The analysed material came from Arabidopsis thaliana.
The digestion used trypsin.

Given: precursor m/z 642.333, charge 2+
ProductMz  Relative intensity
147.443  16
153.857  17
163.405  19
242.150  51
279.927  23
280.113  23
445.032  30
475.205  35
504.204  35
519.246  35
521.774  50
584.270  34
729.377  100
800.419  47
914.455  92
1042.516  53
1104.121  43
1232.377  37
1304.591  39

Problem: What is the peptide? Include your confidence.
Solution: LQQNAPLEENK (firm)

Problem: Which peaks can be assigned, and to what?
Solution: b2 242.150, y4 519.246, y6 729.377, y7 800.419, y8 914.455, y9 1042.516

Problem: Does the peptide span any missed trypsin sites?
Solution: None present.

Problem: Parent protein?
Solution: (thale cress) hypothetical protein (At5g12120, A0A178U7T2), residues 346 to 356; the same sequence is also encoded elsewhere (other genes: 1).

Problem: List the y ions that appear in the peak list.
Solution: y4, y6, y7, y8 and y9.

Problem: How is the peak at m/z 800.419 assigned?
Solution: m/z 800.419 is identified as y7, representing the last 7 residues (APLEENK), charge 1+.